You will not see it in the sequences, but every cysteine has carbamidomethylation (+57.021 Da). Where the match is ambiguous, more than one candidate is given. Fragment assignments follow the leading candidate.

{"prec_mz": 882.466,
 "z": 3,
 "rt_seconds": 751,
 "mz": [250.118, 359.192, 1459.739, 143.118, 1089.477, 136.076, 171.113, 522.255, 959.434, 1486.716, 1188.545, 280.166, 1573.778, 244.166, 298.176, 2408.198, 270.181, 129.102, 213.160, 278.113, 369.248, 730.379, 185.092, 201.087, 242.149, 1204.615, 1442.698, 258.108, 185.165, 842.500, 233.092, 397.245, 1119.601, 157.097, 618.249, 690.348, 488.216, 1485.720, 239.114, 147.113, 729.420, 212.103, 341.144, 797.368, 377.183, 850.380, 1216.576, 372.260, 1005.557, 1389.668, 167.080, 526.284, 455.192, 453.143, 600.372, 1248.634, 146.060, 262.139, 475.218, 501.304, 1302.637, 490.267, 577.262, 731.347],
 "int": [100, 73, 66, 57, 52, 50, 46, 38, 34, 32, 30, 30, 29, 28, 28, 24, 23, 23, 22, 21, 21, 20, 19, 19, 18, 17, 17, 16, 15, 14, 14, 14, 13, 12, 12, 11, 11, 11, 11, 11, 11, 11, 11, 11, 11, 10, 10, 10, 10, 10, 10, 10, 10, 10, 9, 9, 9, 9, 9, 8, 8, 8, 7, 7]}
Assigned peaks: y12 at 1459.74, a2 at 143.12, imm(Y) at 136.08, b2 at 171.11, y13 at 1573.78, y2 at 244.17, internal GVI at 270.18, y1-H2O at 129.10, internal GYG at 278.11, internal GVIV at 369.25, y12^2 at 730.38, b3 at 242.15, y12-NH3 at 1442.70, internal AEG at 258.11, y7 at 842.50, y9 at 1119.60, internal PNENY at 618.25, y1 at 147.11, y6 at 729.42, internal PNE at 341.14, internal GYGV at 377.18, y3 at 372.26, y8 at 1005.56, internal NPNE at 455.19, y5 at 600.37, y10 at 1248.63, y4 at 501.30
Interpretation: AVAEGYGVIVLNPNENYIEVEKPK
Confidence in the match: near certain, 99%
Could also be: none in contention
Formula: C120H189N29O38
Calculated monoisotopic mass: 2644.3748 Da
Intensity explained: 43%
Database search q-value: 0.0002
Residues the ladder does not order: A1-V2, E4-L11, P13-N14

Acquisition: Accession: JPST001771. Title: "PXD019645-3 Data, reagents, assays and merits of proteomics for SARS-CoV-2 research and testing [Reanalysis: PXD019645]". Digestion: trypsin. The measurements were made on Orbitrap Fusion Lumos.